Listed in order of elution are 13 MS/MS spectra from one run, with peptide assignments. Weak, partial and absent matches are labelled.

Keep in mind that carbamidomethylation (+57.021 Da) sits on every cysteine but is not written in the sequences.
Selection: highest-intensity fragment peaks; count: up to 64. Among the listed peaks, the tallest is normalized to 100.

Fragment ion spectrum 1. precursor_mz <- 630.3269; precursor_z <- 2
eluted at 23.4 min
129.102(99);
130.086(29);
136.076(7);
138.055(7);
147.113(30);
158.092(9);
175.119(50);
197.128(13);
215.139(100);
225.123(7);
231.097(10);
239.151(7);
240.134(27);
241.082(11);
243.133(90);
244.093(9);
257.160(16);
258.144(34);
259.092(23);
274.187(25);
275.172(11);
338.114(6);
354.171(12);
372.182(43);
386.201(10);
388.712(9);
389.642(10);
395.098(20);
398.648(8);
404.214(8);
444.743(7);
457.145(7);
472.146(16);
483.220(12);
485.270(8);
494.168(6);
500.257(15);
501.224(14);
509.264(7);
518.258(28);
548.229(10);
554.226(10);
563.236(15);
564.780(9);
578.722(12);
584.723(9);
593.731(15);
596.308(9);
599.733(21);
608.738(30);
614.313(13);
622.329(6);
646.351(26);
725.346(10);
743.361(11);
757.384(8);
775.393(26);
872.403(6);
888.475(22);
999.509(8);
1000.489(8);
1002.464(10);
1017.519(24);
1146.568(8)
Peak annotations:
129.102: y1-H2O
130.086: y1-NH3
147.113: y1
215.139: a2
225.123: b2-H2O
231.097: internal-EE-CO
241.082: internal-EE-H2O
243.133: b2
244.093: internal-NE
257.160: y2-H2O
258.144: y2-NH3
259.092: internal-EE
275.172: y2
354.171: b3-H2O
372.182: b3
386.201: y3-H2O
404.214: y3
444.743: y7 2+
485.270: internal-LEKN
500.257: y8-H2O 2+
501.224: y4-NH3
509.264: y8 2+
518.258: y4
564.780: y9-H2O 2+
646.351: y5
757.384: y6-H2O
775.393: y6
888.475: y7
999.509: y8-H2O
1000.489: y8-NH3
1017.519: y8
1146.568: y9
Best match: IEELEKNEQK, firm, 99%

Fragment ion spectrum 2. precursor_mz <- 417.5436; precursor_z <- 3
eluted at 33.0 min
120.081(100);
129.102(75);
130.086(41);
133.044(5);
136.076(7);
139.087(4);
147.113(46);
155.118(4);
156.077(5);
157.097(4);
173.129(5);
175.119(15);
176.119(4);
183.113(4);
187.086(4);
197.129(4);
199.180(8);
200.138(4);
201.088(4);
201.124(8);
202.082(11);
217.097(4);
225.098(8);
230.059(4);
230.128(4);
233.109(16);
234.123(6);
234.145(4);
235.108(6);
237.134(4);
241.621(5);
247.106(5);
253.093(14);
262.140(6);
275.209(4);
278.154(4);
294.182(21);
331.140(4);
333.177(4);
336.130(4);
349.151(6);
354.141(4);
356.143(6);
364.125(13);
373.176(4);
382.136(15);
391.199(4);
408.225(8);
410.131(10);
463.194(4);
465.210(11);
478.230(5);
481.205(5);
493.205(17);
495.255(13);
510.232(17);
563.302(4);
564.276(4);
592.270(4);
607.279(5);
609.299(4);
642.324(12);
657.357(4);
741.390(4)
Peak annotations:
120.081: immonium F
129.102: y1-H2O
130.086: y1-NH3
147.113: y1
202.082: internal-SN
217.097: internal-FS-H2O
225.098: internal-DH-CO
235.108: internal-FS
237.134: internal-HV
247.106: b4-NH3 2+
253.093: internal-DH
294.182: y2
331.140: internal-FSN-H2O
349.151: internal-FSN
356.143: b3-NH3
364.125: internal-EDH-H2O
373.176: b3
382.136: internal-EDH
391.199: y3-NH3
408.225: y3
478.230: y4-NH3
481.205: internal-EDHV
493.205: b4-NH3
495.255: y4
510.232: b4
592.270: b5-NH3
609.299: b5
642.324: y5
741.390: y6
Best match: KEDHVFSNFK, firm, 99%

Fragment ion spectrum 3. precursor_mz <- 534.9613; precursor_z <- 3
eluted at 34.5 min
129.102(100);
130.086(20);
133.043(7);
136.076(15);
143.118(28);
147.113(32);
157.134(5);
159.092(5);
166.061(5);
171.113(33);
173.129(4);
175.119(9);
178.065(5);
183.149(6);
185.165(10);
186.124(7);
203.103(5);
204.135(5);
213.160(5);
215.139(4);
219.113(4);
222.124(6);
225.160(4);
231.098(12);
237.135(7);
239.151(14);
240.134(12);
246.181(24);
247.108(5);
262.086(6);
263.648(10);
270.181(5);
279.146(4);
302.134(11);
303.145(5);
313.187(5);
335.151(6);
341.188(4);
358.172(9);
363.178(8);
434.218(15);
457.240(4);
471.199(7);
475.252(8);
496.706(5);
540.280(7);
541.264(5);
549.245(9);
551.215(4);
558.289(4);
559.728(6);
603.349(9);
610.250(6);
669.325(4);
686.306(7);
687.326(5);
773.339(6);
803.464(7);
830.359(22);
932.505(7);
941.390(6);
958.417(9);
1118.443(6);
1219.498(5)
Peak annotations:
129.102: y1-H2O
130.086: y1-NH3
147.113: y1
239.151: b2-H2O
240.134: b2-NH3
246.181: y2
302.134: internal-TEA
358.172: internal-KND
457.240: y4-H2O
475.252: y4
540.280: b5-H2O
541.264: b5-NH3
558.289: b5
603.349: y5
803.464: y7
932.505: y8
Best match: QKTEAIESIKNDVK, firm, 99%

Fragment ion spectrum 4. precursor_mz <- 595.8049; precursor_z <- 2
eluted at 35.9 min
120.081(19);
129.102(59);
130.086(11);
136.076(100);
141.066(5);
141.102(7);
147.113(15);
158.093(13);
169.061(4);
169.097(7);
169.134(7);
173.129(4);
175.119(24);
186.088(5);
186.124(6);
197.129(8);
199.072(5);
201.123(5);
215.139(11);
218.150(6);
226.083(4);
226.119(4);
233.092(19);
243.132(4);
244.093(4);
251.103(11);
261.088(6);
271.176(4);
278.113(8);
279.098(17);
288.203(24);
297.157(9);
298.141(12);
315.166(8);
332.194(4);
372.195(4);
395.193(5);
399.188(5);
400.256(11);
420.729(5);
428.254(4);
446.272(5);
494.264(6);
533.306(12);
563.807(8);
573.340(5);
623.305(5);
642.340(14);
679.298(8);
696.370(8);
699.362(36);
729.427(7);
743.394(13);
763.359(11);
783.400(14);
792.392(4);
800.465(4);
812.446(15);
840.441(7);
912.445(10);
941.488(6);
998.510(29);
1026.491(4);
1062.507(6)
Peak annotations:
158.093: y1-NH3
169.097: b2-NH3
175.119: y1
186.124: b2
297.157: b3-H2O
298.141: b3-NH3
315.166: b3
332.194: b7-H2O 2+
400.256: a4
428.254: b4
563.807: precursor-CH4SO 2+
642.340: y6-CH4SO
699.362: y7-CH4SO
763.359: y7
812.446: b8
941.488: y9-CH4SO
998.510: y10-CH4SO
1062.507: y10
Best match: KGEIGPVMM[+15.9949]GR, tentative, 50%; else KGEIGPVM[+15.9949]MGR, tentative, 45%
Apparently also in the isolation window: YNESYSASIR/2 at m/z 595.28, with b2 278.113, y2 288.203, y4 446.272, y5 533.306, y6 696.370, y7 783.400, y8 912.445, y9 1026.491

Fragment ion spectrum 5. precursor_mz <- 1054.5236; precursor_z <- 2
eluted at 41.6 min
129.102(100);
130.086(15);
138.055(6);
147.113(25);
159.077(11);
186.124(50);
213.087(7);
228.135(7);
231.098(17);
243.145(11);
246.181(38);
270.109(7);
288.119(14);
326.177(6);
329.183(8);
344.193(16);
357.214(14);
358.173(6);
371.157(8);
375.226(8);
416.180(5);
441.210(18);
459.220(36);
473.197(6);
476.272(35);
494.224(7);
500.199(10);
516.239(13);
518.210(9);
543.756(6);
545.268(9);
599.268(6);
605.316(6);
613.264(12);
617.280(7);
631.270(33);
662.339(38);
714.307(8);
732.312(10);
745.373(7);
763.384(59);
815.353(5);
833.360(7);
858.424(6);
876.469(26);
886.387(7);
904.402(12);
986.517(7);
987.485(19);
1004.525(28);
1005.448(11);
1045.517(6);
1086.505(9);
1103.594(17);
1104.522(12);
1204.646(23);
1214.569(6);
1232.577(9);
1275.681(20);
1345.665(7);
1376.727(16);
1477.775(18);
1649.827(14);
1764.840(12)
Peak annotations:
129.102: y1-H2O
130.086: y1-NH3
147.113: y1
159.077: b2
186.124: internal-GK
213.087: internal-ET-H2O
228.135: internal-VQ
231.098: internal-ET
243.145: internal-GGK
246.181: y2
270.109: internal-TGE-H2O
288.119: internal-TGE
329.183: internal-TVQ
344.193: b4
357.214: y3-H2O
358.173: internal-GGKD
375.226: y3
416.180: internal-KDGD
441.210: b5-H2O
459.220: b5
476.272: y4
494.224: b11-H2O 2+
516.239: b6
543.756: b12-H2O 2+
605.316: y5
613.264: b7-H2O
631.270: b7
662.339: y6
714.307: b8-H2O
732.312: b8
745.373: y7-H2O
763.384: y7
815.353: b9-H2O
833.360: b9
876.469: y8
886.387: b10-H2O
904.402: b10
986.517: y9-H2O
1004.525: y9
1005.448: b11
1045.517: precursor-H2O 2+
1086.505: b12-H2O
1103.594: y10
1104.522: b12
1204.646: y11
1214.569: b13-H2O
1232.577: b13
1275.681: y12
1345.665: b14
1376.727: y13
1477.775: y14
1649.827: y16
1764.840: y17
Best match: TGGKDGDTTATVQITGETEVK, firm, 99%

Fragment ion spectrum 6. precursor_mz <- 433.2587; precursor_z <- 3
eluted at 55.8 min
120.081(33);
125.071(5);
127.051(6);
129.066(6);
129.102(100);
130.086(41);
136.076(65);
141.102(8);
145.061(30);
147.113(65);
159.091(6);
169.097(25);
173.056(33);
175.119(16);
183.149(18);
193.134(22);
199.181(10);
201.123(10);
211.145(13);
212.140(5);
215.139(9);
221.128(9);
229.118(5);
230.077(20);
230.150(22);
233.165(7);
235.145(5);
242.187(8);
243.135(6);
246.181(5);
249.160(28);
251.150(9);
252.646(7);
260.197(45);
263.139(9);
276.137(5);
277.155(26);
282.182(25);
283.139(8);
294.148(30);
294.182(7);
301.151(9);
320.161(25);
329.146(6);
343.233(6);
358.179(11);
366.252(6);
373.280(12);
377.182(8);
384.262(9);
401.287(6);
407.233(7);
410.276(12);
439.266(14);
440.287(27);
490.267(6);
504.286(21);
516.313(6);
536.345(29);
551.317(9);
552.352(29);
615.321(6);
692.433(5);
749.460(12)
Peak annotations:
125.071: b2-H2O
129.102: y1-H2O
130.086: y1-NH3
147.113: y1
230.150: y2-CH4SO
252.646: y4 2+
276.137: y2-H2O
282.182: internal-PAI
294.148: y2
343.233: y3-CH4SO
358.179: internal-PIM[+15.9949]
407.233: y3
410.276: internal-KPAI
439.266: b5
440.287: y4-CH4SO
504.286: y4
552.352: b6
615.321: y5-H2O
Best match: AAKPAILEPIM[+15.9949]K, firm, 99%

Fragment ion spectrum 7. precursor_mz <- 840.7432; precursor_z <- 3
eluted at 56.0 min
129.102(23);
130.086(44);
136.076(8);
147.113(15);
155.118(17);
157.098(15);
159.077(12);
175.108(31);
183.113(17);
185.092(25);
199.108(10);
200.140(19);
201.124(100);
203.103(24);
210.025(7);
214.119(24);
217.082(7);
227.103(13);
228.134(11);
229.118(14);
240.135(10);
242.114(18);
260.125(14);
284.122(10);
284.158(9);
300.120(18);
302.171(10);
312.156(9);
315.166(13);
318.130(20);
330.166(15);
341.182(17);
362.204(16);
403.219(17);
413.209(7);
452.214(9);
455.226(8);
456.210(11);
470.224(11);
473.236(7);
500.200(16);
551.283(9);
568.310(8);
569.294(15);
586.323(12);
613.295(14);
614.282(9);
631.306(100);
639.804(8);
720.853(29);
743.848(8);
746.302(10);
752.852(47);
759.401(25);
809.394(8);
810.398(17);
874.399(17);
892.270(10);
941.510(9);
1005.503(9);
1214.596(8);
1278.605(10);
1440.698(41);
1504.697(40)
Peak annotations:
129.102: y1-H2O
130.086: y1-NH3
147.113: y1
159.077: internal-TG
175.108: a2
183.113: internal-TV-H2O
185.092: b2-H2O
199.108: internal-PE-CO
200.140: internal-NL-CO
201.124: internal-TV
203.103: b2
214.119: internal-VN
217.082: internal-TD
227.103: internal-PE
228.134: internal-NL
229.118: internal-DI
242.114: internal-TGT-H2O
260.125: internal-TGT
284.122: internal-PEG
300.120: b3-H2O
312.156: internal-TDI-H2O
315.166: internal-TVN
318.130: b3
330.166: internal-TDI
362.204: y3
500.200: internal-PEGTD
613.295: y6-H2O
614.282: y6-NH3
631.306: y6
639.804: y12 2+
720.853: y14-CH4SO 2+
743.848: y14-H2O 2+
752.852: y14 2+
759.401: y7
809.394: y15 2+
941.510: y9-CH4SO
1005.503: y9
1214.596: y12-CH4SO
1278.605: y12
1440.698: y14-CH4SO
1504.697: y14
Best match: TTDITGTVNLPEGTDM[+15.9949]VKPGDNTK, good, 90%

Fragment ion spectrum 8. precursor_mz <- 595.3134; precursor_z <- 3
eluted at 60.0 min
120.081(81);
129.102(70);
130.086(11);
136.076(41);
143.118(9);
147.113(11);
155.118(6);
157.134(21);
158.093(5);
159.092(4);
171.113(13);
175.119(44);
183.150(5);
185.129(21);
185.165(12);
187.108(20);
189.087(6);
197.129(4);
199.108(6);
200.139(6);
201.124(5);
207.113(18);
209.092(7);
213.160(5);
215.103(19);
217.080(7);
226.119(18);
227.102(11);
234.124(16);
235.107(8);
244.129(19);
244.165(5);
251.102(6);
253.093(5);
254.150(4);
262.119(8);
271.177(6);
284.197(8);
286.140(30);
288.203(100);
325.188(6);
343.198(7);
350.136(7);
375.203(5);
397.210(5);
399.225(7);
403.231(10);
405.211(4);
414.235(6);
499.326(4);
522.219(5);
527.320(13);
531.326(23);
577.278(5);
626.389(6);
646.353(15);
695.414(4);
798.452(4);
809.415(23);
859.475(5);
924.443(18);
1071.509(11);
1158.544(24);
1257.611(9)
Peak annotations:
120.081: immonium F
136.076: immonium Y
143.118: internal-VA-CO
157.134: internal-AL-CO
158.093: y1-NH3
171.113: internal-VA
175.119: y1
185.129: internal-AL
185.165: internal-LV-CO
187.108: internal-VS
199.108: b4-NH3 2+
207.113: internal-SF-CO
213.160: internal-LV
215.103: internal-DV
226.119: b2-H2O
227.102: b2-NH3
235.107: internal-SF
244.129: b2
271.177: y2-NH3
284.197: internal-VAL
286.140: internal-DVA
288.203: y2
325.188: b3-H2O
343.198: b3
350.136: internal-SFD
397.210: b4-NH3
399.225: internal-DVAL
403.231: y3
405.211: y6 2+
414.235: b4
499.326: a5
522.219: internal-DYDK
527.320: b5
531.326: y4
626.389: b6
646.353: y5
695.414: b7-H2O
809.415: y6
924.443: y7
1071.509: y8
1158.544: y9
1257.611: y10
Best match: KDVALVSFDYDKDLR, firm, 99%

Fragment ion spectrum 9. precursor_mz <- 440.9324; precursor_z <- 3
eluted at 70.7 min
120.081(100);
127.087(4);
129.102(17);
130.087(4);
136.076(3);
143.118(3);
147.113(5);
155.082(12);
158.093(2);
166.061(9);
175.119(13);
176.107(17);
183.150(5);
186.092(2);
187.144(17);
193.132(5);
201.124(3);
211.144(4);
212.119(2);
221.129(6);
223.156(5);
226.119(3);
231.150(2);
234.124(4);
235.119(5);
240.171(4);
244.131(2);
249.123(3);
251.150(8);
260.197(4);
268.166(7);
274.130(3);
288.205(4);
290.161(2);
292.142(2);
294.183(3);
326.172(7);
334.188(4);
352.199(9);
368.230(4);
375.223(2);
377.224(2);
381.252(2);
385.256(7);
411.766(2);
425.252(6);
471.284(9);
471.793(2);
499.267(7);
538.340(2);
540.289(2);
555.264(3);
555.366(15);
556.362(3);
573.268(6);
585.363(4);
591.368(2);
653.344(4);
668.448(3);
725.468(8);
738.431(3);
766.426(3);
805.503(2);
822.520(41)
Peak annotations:
120.081: immonium F
127.087: internal-PG-CO
155.082: internal-PG
158.093: y1-NH3
175.119: y1
183.150: internal-PL-CO
193.132: y3 2+
211.144: internal-PL
221.129: a2
223.156: internal-IH-CO
235.119: internal-HP
249.123: b2
251.150: internal-IH
268.166: internal-PGI
288.205: y2
292.142: internal-HPG
334.188: internal-TIH-H2O
352.199: internal-TIH
368.230: y3-NH3
381.252: internal-PGIL
385.256: y3
411.766: y8 2+
425.252: y4-NH3
499.267: b4
538.340: y5-NH3
555.366: y5
653.344: b6
668.448: y6
725.468: y7
738.431: a7
766.426: b7
805.503: y8-NH3
822.520: y8
Best match: FTIHPGILGPLR, firm, 99%

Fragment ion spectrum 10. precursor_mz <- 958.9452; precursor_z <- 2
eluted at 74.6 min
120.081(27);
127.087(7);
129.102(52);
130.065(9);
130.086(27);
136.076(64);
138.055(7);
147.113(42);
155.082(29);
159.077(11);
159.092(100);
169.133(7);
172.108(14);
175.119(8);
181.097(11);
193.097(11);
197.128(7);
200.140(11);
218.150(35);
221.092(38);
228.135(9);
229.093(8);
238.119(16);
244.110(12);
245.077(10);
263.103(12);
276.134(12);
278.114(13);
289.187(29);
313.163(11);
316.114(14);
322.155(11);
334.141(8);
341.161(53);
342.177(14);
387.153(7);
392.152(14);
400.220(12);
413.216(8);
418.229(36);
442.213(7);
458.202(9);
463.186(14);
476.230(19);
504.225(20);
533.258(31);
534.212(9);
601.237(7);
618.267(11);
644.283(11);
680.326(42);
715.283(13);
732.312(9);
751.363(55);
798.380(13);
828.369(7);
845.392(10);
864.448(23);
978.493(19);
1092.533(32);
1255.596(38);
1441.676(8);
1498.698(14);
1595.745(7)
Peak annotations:
120.081: immonium F
127.087: internal-PG-CO
129.102: y1-H2O
130.086: y1-NH3
136.076: immonium Y
147.113: y1
155.082: internal-PG
159.077: internal-GT
159.092: immonium W
193.097: a2
200.140: y2-H2O
218.150: y2
221.092: b2
228.135: internal-NL
229.093: internal-NN
244.110: internal-GW
245.077: internal-DE
263.103: internal-FD
278.114: internal-YN
289.187: y3
316.114: internal-DEA
334.141: internal-AFD
341.161: internal-PGW
342.177: internal-NNL
387.153: internal-DEAA
400.220: y4-H2O
413.216: internal-NNLA
418.229: y4
442.213: internal-TPGW
458.202: b5-H2O
463.186: internal-AFDE
504.225: internal-PGWY
533.258: y5
618.267: internal-PGWYN
644.283: b6-H2O
680.326: y6
732.312: internal-PGWYNN
751.363: y7
798.380: y14 2+
864.448: y8
978.493: y9
1092.533: y10
1255.596: y11
1441.676: y12
1498.698: y13
1595.745: y14
Best match: YGTPGWYNNLAFDEAAK, firm, 99%

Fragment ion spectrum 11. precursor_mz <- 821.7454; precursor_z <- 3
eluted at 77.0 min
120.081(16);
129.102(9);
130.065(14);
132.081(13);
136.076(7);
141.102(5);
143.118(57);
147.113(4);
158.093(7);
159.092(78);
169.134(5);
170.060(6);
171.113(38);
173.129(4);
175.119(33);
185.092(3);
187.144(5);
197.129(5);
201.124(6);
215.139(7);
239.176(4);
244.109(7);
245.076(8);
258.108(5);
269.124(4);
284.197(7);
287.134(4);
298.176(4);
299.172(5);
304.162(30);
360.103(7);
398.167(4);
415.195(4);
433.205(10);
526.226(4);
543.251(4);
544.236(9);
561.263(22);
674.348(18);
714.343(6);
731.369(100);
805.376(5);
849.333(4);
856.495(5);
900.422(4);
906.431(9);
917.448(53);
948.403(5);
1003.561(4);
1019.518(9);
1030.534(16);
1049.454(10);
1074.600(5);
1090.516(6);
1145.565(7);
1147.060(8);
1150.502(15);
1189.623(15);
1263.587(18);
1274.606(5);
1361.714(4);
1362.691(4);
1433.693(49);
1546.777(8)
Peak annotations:
120.081: immonium F
143.118: a2
158.093: y1-NH3
159.092: immonium W
171.113: b2
173.129: internal-TV-CO
175.119: y1
187.144: internal-LT-CO
197.129: internal-LT-H2O
201.124: internal-TV
215.139: internal-LT
244.109: internal-WG
245.076: internal-DE
258.108: internal-QE
284.197: b3
287.134: y2-NH3
299.172: internal-GIQ
304.162: y2
360.103: internal-DED
415.195: y3-H2O
433.205: y3
543.251: y4-H2O
544.236: y4-NH3
561.263: y4
674.348: y5
714.343: y6-NH3
731.369: y6
856.495: b8
900.422: y7-NH3
917.448: y7
1003.561: b9
1030.534: y8
1074.600: b10
1090.516: y18 2+
1145.565: y9
1147.060: y19 2+
1189.623: b11
1274.606: y10
1433.693: b13
1546.777: b14
Best match: AVLTTVRDFADEDLWGIQEER, firm, 99%

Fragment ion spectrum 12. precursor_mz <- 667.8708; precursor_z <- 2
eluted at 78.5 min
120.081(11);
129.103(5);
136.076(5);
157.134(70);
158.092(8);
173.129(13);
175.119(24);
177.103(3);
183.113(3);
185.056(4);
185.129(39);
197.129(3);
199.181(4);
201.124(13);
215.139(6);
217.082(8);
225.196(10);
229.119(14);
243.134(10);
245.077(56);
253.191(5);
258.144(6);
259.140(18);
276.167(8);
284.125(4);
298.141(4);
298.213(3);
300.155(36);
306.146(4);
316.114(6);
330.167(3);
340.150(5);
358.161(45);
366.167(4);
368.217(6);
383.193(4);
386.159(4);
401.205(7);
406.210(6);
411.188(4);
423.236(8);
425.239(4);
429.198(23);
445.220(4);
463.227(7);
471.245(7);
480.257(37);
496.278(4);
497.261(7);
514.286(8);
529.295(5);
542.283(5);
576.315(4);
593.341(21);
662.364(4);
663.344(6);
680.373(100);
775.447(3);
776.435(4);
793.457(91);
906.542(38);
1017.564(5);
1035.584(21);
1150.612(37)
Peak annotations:
120.081: immonium F
157.134: a2
158.092: y1-NH3
173.129: internal-IS-CO
175.119: y1
183.113: internal-IS-H2O
185.129: b2
201.124: internal-IS
215.139: internal-EL-CO
217.082: internal-DE-CO
229.119: internal-LD
243.134: internal-EL
245.077: internal-DE
258.144: internal-SLG
259.140: y2-NH3
276.167: y2
300.155: b3
306.146: internal-GFT
340.150: internal-LDE-H2O
358.161: internal-LDE
401.205: a4
406.210: y3-NH3
411.188: b4-H2O
423.236: y3
429.198: b4
463.227: y4-NH3
471.245: internal-LDEL
480.257: y4
514.286: a5
542.283: b5
576.315: y5-NH3
593.341: y5
662.364: y6-H2O
663.344: y6-NH3
680.373: y6
775.447: y7-H2O
776.435: y7-NH3
793.457: y7
906.542: y8
1035.584: y9
1150.612: y10
Best match: ALDELISLGFTR, firm, 99%

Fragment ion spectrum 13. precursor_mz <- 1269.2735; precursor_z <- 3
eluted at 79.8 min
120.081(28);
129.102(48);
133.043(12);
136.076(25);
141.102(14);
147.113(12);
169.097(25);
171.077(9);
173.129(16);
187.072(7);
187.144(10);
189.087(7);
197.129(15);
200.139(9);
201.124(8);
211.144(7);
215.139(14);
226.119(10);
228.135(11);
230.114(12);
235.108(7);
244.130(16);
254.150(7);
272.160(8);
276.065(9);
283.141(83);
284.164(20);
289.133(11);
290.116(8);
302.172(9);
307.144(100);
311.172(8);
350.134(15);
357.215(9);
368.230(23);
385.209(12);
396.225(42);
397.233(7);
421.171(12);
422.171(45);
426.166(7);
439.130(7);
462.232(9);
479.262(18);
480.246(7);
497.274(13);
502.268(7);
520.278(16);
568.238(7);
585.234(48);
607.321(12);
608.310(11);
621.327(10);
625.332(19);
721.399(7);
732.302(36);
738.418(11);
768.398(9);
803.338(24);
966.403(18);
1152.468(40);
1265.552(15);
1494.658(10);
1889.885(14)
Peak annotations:
120.081: immonium F
129.102: y1-H2O
133.043: immonium C(cam)
136.076: immonium Y
141.102: internal-PA-CO
147.113: y1
169.097: internal-PA
171.077: internal-TS-H2O
187.072: internal-GE
187.144: internal-LT-CO
189.087: internal-TS
197.129: internal-LT-H2O
200.139: internal-NL-CO
201.124: a2
211.144: internal-LP
215.139: internal-LT
228.135: internal-NL
230.114: internal-TQ
235.108: internal-FS
244.130: internal-DK
254.150: internal-TGL-H2O
272.160: internal-TGL
276.065: internal-DC
283.141: internal-PAN
289.133: y2-H2O
290.116: y2-NH3
302.172: internal-LTS
307.144: y2
350.134: internal-FSD
357.215: b3
396.225: internal-LPAN
421.171: internal-GEYA
422.171: y3
426.166: internal-FYD
439.130: internal-YDC
497.274: internal-PANLT
502.268: b4-H2O
520.278: b4
585.234: y4
621.327: b5
625.332: internal-PANLTQ
732.302: y5
768.398: b6
803.338: y6
966.403: y7
1152.468: y9
1265.552: y10
1494.658: y12
1889.885: y16
Best match: IDKYTFSDCTGLTSITLPANLTQIGEYAFYDCK, good, 90%

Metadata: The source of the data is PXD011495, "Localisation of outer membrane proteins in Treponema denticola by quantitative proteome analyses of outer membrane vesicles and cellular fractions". Taxon: Treponema denticola ATCC 35405. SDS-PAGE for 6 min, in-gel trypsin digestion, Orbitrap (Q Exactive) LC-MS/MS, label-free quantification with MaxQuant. Proteolysis: trypsin. Mass spectrometer: Q Exactive. Fragmentation method: HCD.